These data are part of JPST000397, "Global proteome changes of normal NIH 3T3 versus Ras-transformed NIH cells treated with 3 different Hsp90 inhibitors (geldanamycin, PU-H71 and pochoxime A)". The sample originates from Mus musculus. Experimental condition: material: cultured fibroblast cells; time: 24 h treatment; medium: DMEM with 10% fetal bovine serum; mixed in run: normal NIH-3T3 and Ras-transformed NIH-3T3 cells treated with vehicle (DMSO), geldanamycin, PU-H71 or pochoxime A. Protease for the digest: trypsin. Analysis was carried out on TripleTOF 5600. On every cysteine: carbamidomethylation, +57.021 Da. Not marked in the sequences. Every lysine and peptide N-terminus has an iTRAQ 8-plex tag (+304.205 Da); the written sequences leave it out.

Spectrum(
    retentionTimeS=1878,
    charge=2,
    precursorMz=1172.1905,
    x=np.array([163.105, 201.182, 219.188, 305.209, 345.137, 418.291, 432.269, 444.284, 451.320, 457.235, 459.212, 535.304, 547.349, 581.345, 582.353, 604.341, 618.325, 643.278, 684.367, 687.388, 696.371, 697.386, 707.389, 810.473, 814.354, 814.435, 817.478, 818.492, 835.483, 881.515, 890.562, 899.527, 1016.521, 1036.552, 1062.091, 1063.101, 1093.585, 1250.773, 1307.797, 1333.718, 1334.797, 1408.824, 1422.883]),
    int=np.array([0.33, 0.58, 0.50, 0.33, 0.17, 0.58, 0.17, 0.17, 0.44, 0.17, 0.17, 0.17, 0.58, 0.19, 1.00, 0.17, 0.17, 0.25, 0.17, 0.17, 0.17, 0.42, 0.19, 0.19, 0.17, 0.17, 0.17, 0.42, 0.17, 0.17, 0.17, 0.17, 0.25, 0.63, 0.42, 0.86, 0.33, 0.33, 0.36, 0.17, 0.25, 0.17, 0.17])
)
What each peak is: 418.291 [b(1)] | 451.320 [y(1)] | 547.349 [b(2)] | 582.353 [y(2)] | 687.388 [b(4)-18] | 697.386 [y(3)] | 810.473 [y(4)] | 818.492 [b(5)] | 881.515 [b(11)^2] | 1036.552 [y(6)] | 1093.585 [y(7)] | 1250.773 [b(6)] | 1307.797 [b(7)]
Putative peptide: IEGTLKGPEIDMK
Posterior probability: 99%
Formula: C83[13C]21H179N24[15N]3O30S | Share of listed intensity explained: 43% | Bonds covered: 9 of 12 | Taxon: Mus musculus | Measured neutral mass: 2342.366 Da | Stretches of unproven order: G3-L5, P8-E9